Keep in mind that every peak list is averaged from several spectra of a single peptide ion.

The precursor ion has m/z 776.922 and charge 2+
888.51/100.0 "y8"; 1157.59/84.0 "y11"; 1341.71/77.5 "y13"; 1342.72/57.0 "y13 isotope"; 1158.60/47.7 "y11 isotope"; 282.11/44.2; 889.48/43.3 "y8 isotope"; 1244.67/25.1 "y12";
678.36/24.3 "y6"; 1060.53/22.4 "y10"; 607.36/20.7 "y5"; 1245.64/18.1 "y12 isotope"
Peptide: NPPSPGDPIAIFLSK
Assignment confidence: 99%
Formula: C72H113N17O21
Theoretical neutral mass: 1551.8297 Da
Intensity explained: 92%
Bond coverage: 7 of 14
Order not fixed by the main ion series: N1-P2, G6-D7, P8-I9, I11-K15

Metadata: The sample was taken from Zea mays. Fragmentation method: HCD. Fragments were measured at unit resolution, so match them within 0.5 m/z.